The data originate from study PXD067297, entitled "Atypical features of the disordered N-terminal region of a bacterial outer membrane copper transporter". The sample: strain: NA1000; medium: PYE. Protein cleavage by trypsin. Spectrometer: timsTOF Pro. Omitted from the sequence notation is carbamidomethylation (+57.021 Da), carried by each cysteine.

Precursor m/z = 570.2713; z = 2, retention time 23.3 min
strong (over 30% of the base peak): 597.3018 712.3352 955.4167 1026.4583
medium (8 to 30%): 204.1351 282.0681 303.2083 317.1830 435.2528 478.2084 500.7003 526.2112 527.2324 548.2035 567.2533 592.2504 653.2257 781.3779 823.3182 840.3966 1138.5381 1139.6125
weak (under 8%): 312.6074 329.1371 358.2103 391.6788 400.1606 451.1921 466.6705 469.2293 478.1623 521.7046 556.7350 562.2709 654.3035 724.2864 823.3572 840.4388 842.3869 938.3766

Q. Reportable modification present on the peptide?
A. None to report.

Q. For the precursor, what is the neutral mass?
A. Evaluating 2 × (m/z − 1.00728) gives 1138.528 Da.

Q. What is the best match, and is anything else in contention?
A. LADQDYMVGK (99%)

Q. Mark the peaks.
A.
| m/z | ion |
|---|---|
| 204.1351 | y2 |
| 303.2083 | y3 |
| 478.2084 | y8^2+ |
| 526.2112 | b5-17 |
| 597.3018 | y5 |
| 712.3352 | y6 |
| 823.3572 | y7-17 |
| 840.3966 | y7 |
| 938.3766 | y8-17 |
| 955.4167 | y8 |
| 1026.4583 | y9 |

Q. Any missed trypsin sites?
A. Zero.